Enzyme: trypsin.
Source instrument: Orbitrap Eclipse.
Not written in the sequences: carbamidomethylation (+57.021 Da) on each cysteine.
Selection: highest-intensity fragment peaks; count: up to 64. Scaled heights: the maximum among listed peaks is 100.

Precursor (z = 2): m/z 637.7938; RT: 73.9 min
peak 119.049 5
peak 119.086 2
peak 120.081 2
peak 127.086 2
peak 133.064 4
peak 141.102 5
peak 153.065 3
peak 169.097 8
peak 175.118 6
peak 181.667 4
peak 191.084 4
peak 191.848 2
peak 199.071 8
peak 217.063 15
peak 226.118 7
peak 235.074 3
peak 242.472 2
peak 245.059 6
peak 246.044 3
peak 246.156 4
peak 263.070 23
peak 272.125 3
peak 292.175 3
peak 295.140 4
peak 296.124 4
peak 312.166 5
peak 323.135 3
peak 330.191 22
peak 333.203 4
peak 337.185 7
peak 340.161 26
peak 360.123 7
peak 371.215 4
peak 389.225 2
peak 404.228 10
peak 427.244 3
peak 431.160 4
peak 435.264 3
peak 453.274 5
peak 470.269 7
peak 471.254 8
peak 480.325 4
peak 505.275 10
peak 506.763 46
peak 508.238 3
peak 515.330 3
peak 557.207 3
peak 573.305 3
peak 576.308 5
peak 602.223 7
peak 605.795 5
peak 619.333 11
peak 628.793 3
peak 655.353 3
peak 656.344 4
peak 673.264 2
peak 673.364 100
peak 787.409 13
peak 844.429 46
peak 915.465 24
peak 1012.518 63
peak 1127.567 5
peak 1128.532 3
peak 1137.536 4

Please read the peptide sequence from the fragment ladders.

The precursor's neutral mass is 1273.573 Da, given m/z 637.7938 and charge 2+.

With water plus a proton (19.018) as the starting point, the y ladder from the C-terminus reads:
y1 175.118: +156.100 = R
y2 246.156: +71.038 = A
y4 404.228: +158.072 = a gap that may be A + S, or G + T (this step gives no order)
y5 505.275: +101.047 = T
y6 576.308: +71.033 = A
y7 673.364: +97.056 = P
y8 787.409: +114.045 = N
y9 844.429: +57.020 = G
y10 915.465: +71.036 = A
y11 1012.518: +97.053 = P
Delta mass, final y ion to intact peptide (MH+): 262.06 = a gap that may be D + M(+15.99), or M + M (this step gives no order)

Starting from a proton (1.007), the b series reads from the N-terminus:
b2 263.070: +262.063 = a gap that may be D + M(+15.99), or M + M (this step gives no order)
b3 360.123: +97.053 = P
b4 431.160: +71.037 = A
b6 602.223: +171.063 = a gap that may be G + N (this step gives no order)

These singly charged ions give only part of the sequence: <262.063>PAGNPAT<158.072>AR.

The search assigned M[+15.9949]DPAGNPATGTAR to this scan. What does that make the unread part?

The gap of 262.063 is M[+15.9949]D, calculated 262.062.
The gap of 158.072 is GT, calculated 158.069.
Total: 1273.572 Da calculated, 1273.573 Da from the precursor.

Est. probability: 99%
Fragment assignments: 141.10 [internal-PA-28], 169.10 [internal-PA], 175.12 [y1], 199.07 [b2-64], 226.12 [internal-PAG], 235.07 [a2], 245.06 [b2-18], 246.16 [y2], 263.07 [b2], 296.12 [b3-64], 337.19 [y7^2+], 340.16 [internal-PAGN], 360.12 [b3], 404.23 [y4], 431.16 [b4], 505.28 [y5], 506.76 [y11^2+], 576.31 [y6], 602.22 [b6], 605.80 [parent-64^2+], 628.79 [parent-18^2+], 655.35 [y7-18], 673.36 [y7], 787.41 [y8], 844.43 [y9], 915.47 [y10], 1012.52 [y11]